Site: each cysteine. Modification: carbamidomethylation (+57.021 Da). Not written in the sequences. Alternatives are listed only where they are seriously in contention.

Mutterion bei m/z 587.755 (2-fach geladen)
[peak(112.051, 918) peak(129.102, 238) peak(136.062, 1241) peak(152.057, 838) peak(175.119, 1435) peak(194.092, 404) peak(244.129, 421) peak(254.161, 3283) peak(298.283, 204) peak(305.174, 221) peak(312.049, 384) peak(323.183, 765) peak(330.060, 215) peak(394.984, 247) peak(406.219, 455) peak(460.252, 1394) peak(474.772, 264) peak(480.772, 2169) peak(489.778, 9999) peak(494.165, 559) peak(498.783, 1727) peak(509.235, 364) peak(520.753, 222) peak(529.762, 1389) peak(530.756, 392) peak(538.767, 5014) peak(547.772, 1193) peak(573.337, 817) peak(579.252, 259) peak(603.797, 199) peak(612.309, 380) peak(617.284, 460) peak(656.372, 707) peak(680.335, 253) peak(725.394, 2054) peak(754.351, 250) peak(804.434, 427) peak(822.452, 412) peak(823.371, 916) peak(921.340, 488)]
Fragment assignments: {"538.767": "precursor-H3PO4^2", "254.161": "b2", "175.119": "y1", "460.252": "y4", "823.371": "y7-H3PO4", "573.337": "y5", "323.183": "b3-H3PO4", "656.372": "y6-H3PO4", "921.340": "y7", "617.284": "b5-H3PO4", "754.351": "y6"}
Proposed sequence: RPS[+79.9663]T[+79.9663]IGLDR
Confidence: firm
PTMs: phosphorylation on S3 and phosphorylation on T4
Formula: C42H77N15O20P2
Monoisotopic mass: 1173.4945 Da
Intensity explained: 36%
Observed mass: 1173.495 Da

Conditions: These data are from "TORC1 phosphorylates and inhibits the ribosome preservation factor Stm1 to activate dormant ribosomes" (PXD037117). Species in the dataset: Saccharomyces cerevisiae and Homo sapiens. Sample conditions: extract: phosphopeptides (Fe(III)-IMAC enrichment). The mass spectrometer was Orbitrap Fusion Lumos.